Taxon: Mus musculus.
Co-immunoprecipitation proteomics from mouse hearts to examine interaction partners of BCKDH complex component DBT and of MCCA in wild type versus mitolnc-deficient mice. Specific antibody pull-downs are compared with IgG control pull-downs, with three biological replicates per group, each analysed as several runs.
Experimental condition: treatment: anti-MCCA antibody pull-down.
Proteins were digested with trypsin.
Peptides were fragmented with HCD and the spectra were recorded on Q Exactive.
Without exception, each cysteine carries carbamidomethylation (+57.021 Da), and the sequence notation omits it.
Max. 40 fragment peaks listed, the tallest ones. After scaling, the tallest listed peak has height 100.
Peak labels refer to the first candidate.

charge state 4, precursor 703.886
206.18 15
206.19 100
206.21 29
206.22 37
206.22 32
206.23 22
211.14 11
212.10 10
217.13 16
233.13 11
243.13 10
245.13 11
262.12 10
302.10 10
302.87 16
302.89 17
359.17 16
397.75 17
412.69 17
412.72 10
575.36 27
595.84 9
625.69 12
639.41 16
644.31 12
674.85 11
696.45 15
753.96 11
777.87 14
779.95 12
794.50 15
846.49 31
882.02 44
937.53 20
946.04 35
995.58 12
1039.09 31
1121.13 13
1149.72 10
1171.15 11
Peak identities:
794.50 → y7
397.75 → y7^2
1149.72 → y10
575.36 → y10^2
639.41 → y11^2
846.49 → y15^2
882.02 → y16^2
946.04 → y17^2
995.58 → y18^2
1039.09 → y19^2
1171.15 → y21^2
211.14 → b2
937.53 → y17-NH3^2
302.10 → internal GED
359.17 → internal PFN
Hits:
* LPFNTYSVQAGEDLKIEIPVIGRPR: 0.90
Formula: C128H206N34O37
Matched intensity: 39%
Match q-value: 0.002
Protein's organism: Mus musculus
Neutral mass: 2811.515 Da
Order not shown by the fragments: L1-P2, F3-N4, T5-Y6, G11-L14, I16-I18, P19-R25